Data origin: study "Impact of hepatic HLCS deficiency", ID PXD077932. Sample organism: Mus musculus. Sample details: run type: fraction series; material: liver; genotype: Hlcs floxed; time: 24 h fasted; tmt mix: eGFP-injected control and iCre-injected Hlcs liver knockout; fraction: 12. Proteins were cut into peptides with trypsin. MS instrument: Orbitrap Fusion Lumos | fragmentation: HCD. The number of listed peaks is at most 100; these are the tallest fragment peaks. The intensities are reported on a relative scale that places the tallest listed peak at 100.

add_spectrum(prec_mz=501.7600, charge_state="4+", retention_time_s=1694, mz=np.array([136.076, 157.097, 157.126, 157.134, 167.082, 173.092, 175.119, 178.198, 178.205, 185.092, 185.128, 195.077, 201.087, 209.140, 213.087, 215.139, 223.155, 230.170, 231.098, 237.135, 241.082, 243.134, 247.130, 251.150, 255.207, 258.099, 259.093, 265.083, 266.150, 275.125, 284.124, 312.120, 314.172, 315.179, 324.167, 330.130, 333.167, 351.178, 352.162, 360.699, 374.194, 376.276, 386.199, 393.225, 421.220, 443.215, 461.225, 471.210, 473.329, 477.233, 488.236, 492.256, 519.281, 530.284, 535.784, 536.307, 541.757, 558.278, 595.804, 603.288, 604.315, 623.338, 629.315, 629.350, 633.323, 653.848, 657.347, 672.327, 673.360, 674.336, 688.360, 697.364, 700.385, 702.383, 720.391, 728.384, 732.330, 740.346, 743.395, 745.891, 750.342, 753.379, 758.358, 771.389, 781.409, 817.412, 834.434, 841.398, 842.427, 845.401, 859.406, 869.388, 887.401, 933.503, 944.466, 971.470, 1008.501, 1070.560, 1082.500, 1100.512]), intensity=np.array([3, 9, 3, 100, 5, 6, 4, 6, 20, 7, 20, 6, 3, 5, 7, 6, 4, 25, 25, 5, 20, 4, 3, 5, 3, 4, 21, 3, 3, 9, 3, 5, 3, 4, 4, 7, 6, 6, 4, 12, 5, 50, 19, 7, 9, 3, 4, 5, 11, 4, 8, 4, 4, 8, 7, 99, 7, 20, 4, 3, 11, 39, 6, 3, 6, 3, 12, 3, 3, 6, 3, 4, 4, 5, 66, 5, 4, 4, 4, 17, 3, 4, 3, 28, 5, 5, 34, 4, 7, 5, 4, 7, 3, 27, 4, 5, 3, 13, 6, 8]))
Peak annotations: 376.28: y_1 +K[TMT6plex]; 536.31: y_2 +C[Carbamidomethyl]; 623.34: y_3 +S; 720.39: y_4 +P; 360.70: y_4 2+; 834.43: y_5 +N; 933.50: y_6 +V; 1070.56: y_7 +H; 535.78: y_7 2+; 604.32: y_8 2+ +H; 653.85: y_9 2+ +V; 697.36: y_10 2+ +S; 745.89: y_11 2+ +P; 781.41: y_12 2+ +A; 185.13: b_2 +AI; 314.17: b_3 +E; 443.22: b_4 +E; 519.28: y_2-NH3; 702.38: y_4-H2O; 817.41: y_5-NH3; 595.80: y_8-NH3 2+; 688.36: y_10-H2O 2+; 157.13: a_2; 157.10: internal PS-CO; 167.08: internal PS-H2O; 173.09: internal EA-CO; 185.09: internal PS; 201.09: internal EA; 209.14: internal VH-CO; 215.14: internal IE-CO; 231.10: internal EE-CO; 237.14: internal VH; 241.08: internal EE-H2O; 243.13: internal IE; 247.13: internal HH-CO; 259.09: internal EE; 275.13: internal HH; 312.12: internal EEA-H2O; 324.17: internal SVH; 330.13: internal EEA; 351.18: internal HVN; 374.19: internal VHH; 421.22: internal PSVH; 461.23: internal SVHH; 488.24: internal HHVN; 558.28: internal PSVHH; 657.35: internal PSVHHV; 230.17: intact tag
What it could be:
1) AIEEAPSVHHVNPSC[Carbamidomethyl]K[TMT6plex], probability 0.99
Modified residues: carbamidomethylation on C15 and a TMT 6/10/11-plex tag on K16
Intensity explained: 72%
Bonds covered: 14 of 15
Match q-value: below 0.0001
Protein match: Prostaglandin E synthase 2 (Ptges2, Q8BWM0)
Protein positions: 368-383
Measured neutral mass: 2003.011 Da
Order taken from the database: A1-I2